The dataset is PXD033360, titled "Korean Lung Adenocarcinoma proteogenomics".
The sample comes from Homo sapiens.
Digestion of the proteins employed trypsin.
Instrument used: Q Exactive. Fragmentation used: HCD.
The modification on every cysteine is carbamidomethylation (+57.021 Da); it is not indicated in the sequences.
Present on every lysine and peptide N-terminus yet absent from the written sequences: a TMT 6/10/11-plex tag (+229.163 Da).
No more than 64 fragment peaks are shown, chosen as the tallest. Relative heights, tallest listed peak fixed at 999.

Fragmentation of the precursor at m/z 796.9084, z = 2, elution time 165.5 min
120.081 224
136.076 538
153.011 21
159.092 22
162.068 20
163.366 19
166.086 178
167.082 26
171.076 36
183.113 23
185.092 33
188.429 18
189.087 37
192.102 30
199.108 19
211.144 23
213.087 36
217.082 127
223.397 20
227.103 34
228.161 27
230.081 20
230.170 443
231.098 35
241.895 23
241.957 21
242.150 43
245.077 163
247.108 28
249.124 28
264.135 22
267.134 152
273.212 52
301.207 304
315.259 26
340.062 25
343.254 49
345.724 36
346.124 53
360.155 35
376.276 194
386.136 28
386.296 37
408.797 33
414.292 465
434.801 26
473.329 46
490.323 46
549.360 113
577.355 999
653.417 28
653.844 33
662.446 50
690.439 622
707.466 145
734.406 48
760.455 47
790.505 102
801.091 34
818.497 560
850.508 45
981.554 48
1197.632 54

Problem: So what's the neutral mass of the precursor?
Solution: M = (m/z − 1.00728) × 2 = 1591.802 Da.

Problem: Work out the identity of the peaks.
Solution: 166.086: y1 +F | 267.134: y2 +T | 301.207: b1 +A | 414.292: b2 +L | 577.355: b3 +Y | 690.439: b4 +L | 818.497: b5 +Q | 981.554: b6 +Y | 1197.632: b8 +TD | 249.124: y2-H2O | 273.212: a1 | 386.296: a2 | 549.360: a3 | 662.446: a4 | 790.505: a5 | 189.087: int(TD-CO) | 213.087: int(ET-H2O) | 217.082: int(TD) | 231.098: int(ET) | 242.150: int(LQ) | 245.077: int(DE) | 346.124: int(TDE) | 120.081: imm. F | 136.076: imm. Y | 230.170: cleaved tag

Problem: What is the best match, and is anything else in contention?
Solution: ALYLQYTDETF [confident, 99%]

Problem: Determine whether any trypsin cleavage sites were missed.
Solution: It has none.

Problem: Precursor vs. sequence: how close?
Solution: Calc. m/z 796.9059, error +3.1 ppm.

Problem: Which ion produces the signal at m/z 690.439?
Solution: Ion b4 is the peak at m/z 690.439: the first 4 residues (ALYL), charge 1+.